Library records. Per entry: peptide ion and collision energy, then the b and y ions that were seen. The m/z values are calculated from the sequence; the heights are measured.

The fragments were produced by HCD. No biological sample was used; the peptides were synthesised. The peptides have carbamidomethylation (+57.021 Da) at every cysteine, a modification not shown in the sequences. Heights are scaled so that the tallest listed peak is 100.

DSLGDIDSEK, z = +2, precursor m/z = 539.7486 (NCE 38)
147.1128   17 [y1]
203.0663   32 [b2]
276.1554   12 [y2]
316.1503   5 [b3]
363.1874   47 [y3]
373.1718   3 [b4]
438.7191   1 [y8(2+)]
478.2144   34 [y4]
488.1987   7 [b5]
591.2985   35 [y5]
601.2828   1 [b6]
706.3254   18 [y6]
763.3469   100 [y7]
876.4309   16 [y8]
963.4630   1 [y9]

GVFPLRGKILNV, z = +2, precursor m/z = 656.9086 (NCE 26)
118.0863   12 [y1]
157.0972   27 [b2]
232.1292   78 [y2]
304.1656   30 [b3]
345.2133   31 [y3]
505.3295   73 [y9(2+)]
541.3477   27 [b10(2+)]
578.8637   100 [y10(2+)]
598.3691   54 [b11(2+)]
855.5200   31 [b8]
968.6040   70 [b9]
1009.6517   80 [y9]
1081.6881   86 [b10]

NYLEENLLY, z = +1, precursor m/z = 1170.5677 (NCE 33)
182.0812   1 [y1]
278.1135   69 [b2]
295.1652   5 [y2]
391.1976   100 [b3]
520.2402   35 [b4]
649.2828   27 [b5]
763.3257   24 [b6]
876.4098   51 [b7]
989.4938   4 [b8]

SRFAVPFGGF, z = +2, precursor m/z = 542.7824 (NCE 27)
166.0863   37 [y1]
223.1077   19 [y2]
244.1404   1 [b2]
280.1292   9 [y3]
281.1608   1 [b5(2+)]
329.6872   10 [b6(2+)]
391.2088   1 [b3]
403.2214   1 [b7(2+)]
427.1976   4 [y4]
431.7321   7 [b8(2+)]
460.2429   6 [b9(2+)]
462.2459   6 [b4]
524.2504   63 [y5]
561.3143   100 [b5]
623.3188   3 [y6]
658.3671   1 [b6]
805.4355   29 [b7]
841.4243   1 [y8]
862.4570   25 [b8]
919.4785   26 [b9]

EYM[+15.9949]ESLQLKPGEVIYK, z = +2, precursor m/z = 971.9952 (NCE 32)
147.1128   26 [y1]
293.1132   10 [b2]
310.1761   74 [y2]
423.2602   21 [y3]
440.1486   19 [b3]
522.3286   12 [y4]
569.1912   6 [b4]
587.8452   1 [y10(2+)]
644.3872   3 [y11(2+)]
651.3712   2 [y5]
656.2232   7 [b5]
687.9032   9 [y12(2+)]
708.3926   5 [y6]
711.3345   1 [b12(2+)]
752.4245   8 [y13(2+)]
760.8687   1 [b13(2+)]
769.3073   6 [b6]
805.4454   100 [y7]
825.9422   9 [y14(2+)]
897.3658   8 [b7]
898.9424   2 [b15(2+)]
907.4739   3 [y15(2+)]
933.5404   42 [y8]
1010.4500   13 [b8]
1046.6245   25 [y9]
1174.6830   16 [y10]
1287.7671   11 [y11]
1374.7991   12 [y12]
1421.6617   1 [b12]
1503.8417   8 [y13]
1520.7301   3 [b13]
1633.8142   5 [b14]

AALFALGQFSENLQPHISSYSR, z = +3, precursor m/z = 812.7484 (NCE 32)
143.0815   5 [b2]
175.1190   10 [y1]
256.1656   29 [b3]
262.1510   6 [y2]
403.2340   18 [b4]
425.2143   6 [y3]
473.7407   9 [y8(2+)]
474.2711   19 [b5]
512.2463   5 [y4]
587.3552   5 [b6]
599.2784   27 [y5]
651.3335   5 [y11(2+)]
712.3624   9 [y6]
832.9050   10 [y14(2+)]
849.4213   8 [y7]
925.4450   15 [y16(2+)]
946.4741   100 [y8]
981.9871   6 [y17(2+)]
1017.5056   7 [y18(2+)]
1074.5327   14 [y9]
1187.6167   10 [y10]
1301.6597   9 [y11]
1517.7343   7 [y13]

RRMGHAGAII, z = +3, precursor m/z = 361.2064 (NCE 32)
132.1019   33 [y1]
245.1860   2 [y2]
319.6688   17 [b5(2+)]
355.1874   9 [b6(2+)]
383.6981   100 [b7(2+)]
419.2167   69 [b8(2+)]
475.7587   4 [b9(2+)]
501.2715   1 [b4]
638.3304   1 [b5]
766.3889   5 [b7]
837.4260   4 [b8]

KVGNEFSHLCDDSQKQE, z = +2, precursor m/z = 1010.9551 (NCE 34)
228.1707   14 [b2]
276.1190   38 [y2]
285.1921   10 [b3]
404.2140   100 [y3]
586.7795   9 [b10(2+)]
619.3046   15 [y5]
644.2930   25 [b11(2+)]
675.3461   24 [b6]
701.8065   41 [b12(2+)]
734.3315   13 [y6]
745.3224   30 [b13(2+)]
762.3781   25 [b7]
809.3517   26 [b14(2+)]
873.3992   49 [b15(2+)]
897.3734   16 [y15(2+)]
899.4370   54 [b8]
1009.3891   16 [y8]
1012.5211   77 [b9]
1172.5518   17 [b10]
1259.5321   16 [y10]
1287.5786   12 [b11]
1402.6056   19 [b12]

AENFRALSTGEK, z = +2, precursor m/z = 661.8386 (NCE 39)
147.1128   100 [y1]
201.0870   38 [b2]
276.1554   18 [y2]
315.1299   20 [b3]
333.1768   43 [y3]
345.1719   2 [b6(2+)]
434.2245   25 [y4]
462.1983   5 [b4]
504.7773   2 [y9(2+)]
521.2566   26 [y5]
561.7988   9 [y10(2+)]
618.2994   45 [b5]
626.3200   9 [y11(2+)]
634.3406   9 [y6]
689.3365   29 [b6]
705.3777   16 [y7]
802.4206   28 [b7]
889.4526   26 [b8]
990.5003   11 [b9]
1008.5472   9 [y9]
1047.5217   50 [b10]
1122.5902   17 [y10]
1176.5643   36 [b11]
1251.6328   3 [y11]

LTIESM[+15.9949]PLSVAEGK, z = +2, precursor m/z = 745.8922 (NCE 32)
147.1128   7 [y1]
204.1343   27 [y2]
215.1390   47 [b2]
333.1768   11 [y3]
400.7292   2 [y8(2+)]
404.2140   26 [y4]
457.2657   7 [b4]
474.2469   3 [y9(2+)]
503.2824   11 [y5]
517.7630   2 [y10(2+)]
590.3144   29 [y6]
638.8263   2 [y12(2+)]
703.3985   5 [y7]
800.4512   100 [y8]
947.4866   12 [y9]
1034.5187   36 [y10]
1163.5613   25 [y11]
1276.6454   8 [y12]
1377.6930   3 [y13]

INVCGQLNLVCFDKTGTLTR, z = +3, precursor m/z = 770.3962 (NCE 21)
175.1190   1 [y1]
228.1343   100 [b2]
327.2027   42 [b3]
388.7349   2 [y7(2+)]
487.2333   12 [b4]
544.2548   3 [b5]
547.3198   2 [y5]
599.7979   8 [y10(2+)]
648.3675   2 [y6]
649.3321   5 [y11(2+)]
672.3134   6 [b6]
705.8741   3 [y12(2+)]
762.8956   15 [y13(2+)]
785.3975   4 [b7]
819.4376   13 [y14(2+)]
883.4669   6 [y15(2+)]
911.9777   48 [y16(2+)]
991.9930   45 [y17(2+)]
1017.5110   1 [b18(2+)]
1041.5272   25 [y18(2+)]
1098.5486   4 [y19(2+)]

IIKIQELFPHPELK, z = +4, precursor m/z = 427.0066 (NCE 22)
147.1128   2 [y1]
227.1754   4 [b2]
243.6497   4 [y4(2+)]
260.1969   6 [y2]
289.8289   1 [y7(3+)]
298.7101   1 [b5(2+)]
312.1792   1 [y5(2+)]
327.5237   1 [y8(3+)]
355.2704   1 [b3]
360.7056   6 [y6(2+)]
363.2314   1 [b6(2+)]
389.2395   1 [y3]
407.2448   3 [b10(3+)]
413.2240   1 [y10(3+)]
419.7735   1 [b7(2+)]
434.2398   4 [y7(2+)]
450.9187   1 [y11(3+)]
468.3544   1 [b4]
482.6099   2 [b12(3+)]
486.2922   11 [y4]
490.7818   2 [y8(2+)]
493.3077   1 [b8(2+)]
493.6170   56 [y12(3+)]
520.3046   1 [b13(3+)]
531.3117   100 [y13(3+)]
541.8340   1 [b9(2+)]
555.3031   2 [y9(2+)]
619.3324   3 [y10(2+)]
623.3511   1 [y5]
675.8745   11 [y11(2+)]
720.4039   6 [y6]
723.4112   2 [b12(2+)]
725.4556   3 [b6]
739.9219   1 [y12(2+)]
838.5397   1 [b7]
867.4723   1 [y7]
980.5564   1 [y8]
985.6081   1 [b8]
1109.5990   1 [y9]
1558.8992   1 [b13]

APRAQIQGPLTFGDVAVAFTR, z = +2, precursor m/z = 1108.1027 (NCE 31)
175.1190   32 [y1]
276.1666   6 [y2]
325.1983   9 [b3]
396.2354   5 [b4]
494.2722   11 [y4]
567.3250   6 [b11(2+)]
593.3406   9 [y5]
637.3780   7 [b6]
726.8834   16 [b14(2+)]
763.4461   100 [y7]
765.4366   13 [b7]
776.4175   9 [b15(2+)]
811.9361   16 [b16(2+)]
822.4581   12 [b8]
861.4703   5 [b17(2+)]
935.4945   7 [y9]
970.5231   6 [b19(2+)]
1024.0579   36 [y19(2+)]
1032.5948   6 [b10]
1072.5842   6 [y20(2+)]
1082.5629   9 [y10]
1280.7109   6 [b12]
1393.7474   16 [y13]
1450.7689   34 [y14]
1452.7594   92 [b14]
1578.8275   26 [y15]
1622.8649   8 [b16]
1691.9115   11 [y16]
1721.9333   11 [b17]
1792.9705   6 [b18]
1819.9701   6 [y17]
1891.0072   8 [y18]
1940.0388   6 [b19]

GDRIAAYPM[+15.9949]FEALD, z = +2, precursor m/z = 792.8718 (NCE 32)
134.0448   1 [y1]
247.1288   17 [y2]
318.1660   2 [y3]
329.1568   5 [b3]
374.1928   2 [b7(2+)]
422.7192   15 [b8(2+)]
442.2408   3 [b4]
447.2086   1 [y4]
496.2369   22 [b9(2+)]
513.2780   10 [b5]
569.7711   10 [b10(2+)]
584.3151   27 [b6]
594.2770   1 [y5]
634.2924   9 [b11(2+)]
669.8110   5 [b12(2+)]
747.3784   100 [b7]
838.3651   8 [y7]
844.4312   3 [b8]
991.4666   27 [b9]
1001.4285   1 [y8]
1138.5350   5 [b10]
1267.5776   10 [b11]
1338.6147   13 [b12]